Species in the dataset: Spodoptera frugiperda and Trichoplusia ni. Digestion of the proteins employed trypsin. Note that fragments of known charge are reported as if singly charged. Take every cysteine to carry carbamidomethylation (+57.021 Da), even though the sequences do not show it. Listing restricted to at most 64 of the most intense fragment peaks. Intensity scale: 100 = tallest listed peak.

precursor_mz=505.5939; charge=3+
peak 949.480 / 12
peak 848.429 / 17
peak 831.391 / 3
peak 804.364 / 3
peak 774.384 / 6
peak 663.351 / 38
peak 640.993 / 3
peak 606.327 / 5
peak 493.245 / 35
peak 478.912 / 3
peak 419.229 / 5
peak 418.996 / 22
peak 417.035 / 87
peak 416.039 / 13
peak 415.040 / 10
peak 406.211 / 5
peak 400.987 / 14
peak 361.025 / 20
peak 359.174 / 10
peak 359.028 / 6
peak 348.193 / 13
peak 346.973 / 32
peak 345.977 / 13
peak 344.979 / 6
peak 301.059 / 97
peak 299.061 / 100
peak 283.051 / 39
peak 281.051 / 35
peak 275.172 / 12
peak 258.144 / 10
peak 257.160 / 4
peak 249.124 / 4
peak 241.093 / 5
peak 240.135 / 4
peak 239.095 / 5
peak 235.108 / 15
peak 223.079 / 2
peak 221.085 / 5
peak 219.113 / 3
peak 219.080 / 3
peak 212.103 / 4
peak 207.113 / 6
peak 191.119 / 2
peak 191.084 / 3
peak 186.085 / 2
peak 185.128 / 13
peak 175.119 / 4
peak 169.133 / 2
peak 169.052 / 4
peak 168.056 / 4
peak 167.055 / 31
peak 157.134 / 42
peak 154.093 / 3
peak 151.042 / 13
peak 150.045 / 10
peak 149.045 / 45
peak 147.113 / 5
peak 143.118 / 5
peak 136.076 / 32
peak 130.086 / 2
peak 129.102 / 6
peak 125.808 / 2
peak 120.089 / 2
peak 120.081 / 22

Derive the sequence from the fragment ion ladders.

A precursor at m/z 505.5939 with charge 3+ means a neutral mass of 1513.760 Da.

y series, read from the C-terminus, starting from water plus a proton (19.018):
y1 147.113: +128.095 = K
y2 275.172: +128.059 = Q
y3 406.211: +131.039 = M
y4 493.245: +87.034 = S
y5 606.327: +113.082 = L/I
y6 663.351: +57.024 = G
y8 848.429: +185.078 = maybe A + N, or G + Q; order not shown
y9 949.480: +101.051 = T
Interval from the last y ion to the full peptide (MH+): 565.29 = residues not identified by this step

b series read N-terminus first; origin at a proton (1.007):
b2 185.128: +184.121 = maybe A + L/I; order not shown
b3 348.193: +163.065 = Y
b4 419.229: +71.036 = A

Joining the ladders at b 419.229 and y 949.480: 147.07 = F

Sequence with mass gaps: [gap 184.121]YAFT[gap 185.078]GLSMQK. Read L as L or I.

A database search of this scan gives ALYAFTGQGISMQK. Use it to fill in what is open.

184.121: AL, 184.121 by calculation
185.078: GQ, 185.080 by calculation
Calculated mass 1513.760 Da; observed 1513.760 Da.

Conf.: very strong
Fragment matches:
147.113 → y(1)
275.172 → y(2)
406.211 → y(3)
493.245 → y(4)
606.327 → y(5)
663.351 → y(6)
848.429 → y(8)
949.480 → y(9)
185.128 → b(2)
348.193 → b(3)
419.229 → b(4)
129.102 → y(1)-H2O
130.086 → y(1)-NH3
257.160 → y(2)-H2O
258.144 → y(2)-NH3
774.384 → y(7)-NH3
157.134 → a(2)
120.081 → imm F
136.076 → imm Y